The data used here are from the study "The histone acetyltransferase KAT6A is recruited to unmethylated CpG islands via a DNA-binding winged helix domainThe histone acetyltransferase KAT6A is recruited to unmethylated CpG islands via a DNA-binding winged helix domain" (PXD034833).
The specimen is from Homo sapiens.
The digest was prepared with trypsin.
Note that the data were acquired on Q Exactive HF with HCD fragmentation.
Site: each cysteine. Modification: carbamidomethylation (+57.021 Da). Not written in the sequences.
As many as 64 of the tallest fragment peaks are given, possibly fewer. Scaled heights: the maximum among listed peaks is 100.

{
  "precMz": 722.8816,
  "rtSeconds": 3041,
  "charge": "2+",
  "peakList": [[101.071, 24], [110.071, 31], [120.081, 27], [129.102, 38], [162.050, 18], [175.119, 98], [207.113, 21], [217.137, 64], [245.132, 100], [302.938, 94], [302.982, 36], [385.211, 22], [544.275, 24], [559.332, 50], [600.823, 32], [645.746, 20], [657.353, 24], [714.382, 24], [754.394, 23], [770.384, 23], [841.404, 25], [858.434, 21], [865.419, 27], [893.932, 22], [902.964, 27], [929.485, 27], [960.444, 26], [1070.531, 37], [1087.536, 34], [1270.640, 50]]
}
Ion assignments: y1 +R = 175.119, y4 +IRD = 559.332, y7 +SPD = 858.434, y8 +A = 929.485, y10 +SA = 1087.536, y10++ = 544.275, y11++ +I = 600.823, y12++ +L = 657.353, b2 +ML = 245.132, b12 = 1270.640, y6-NH3 = 754.394, y7-NH3 = 841.404, y10-NH3 = 1070.531, a2 = 217.137, prec-NH3++ = 714.382
First choice: MLISAASPDIRDR
Conf.: very high, 99%
Lower-ranked matches: nothing close
PTMs: none; Precursor mass error: -1.2 ppm; Intensity explained: 58%; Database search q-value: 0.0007; Residues whose order the peaks leave open: S4-A5, S7-D9, I10-D12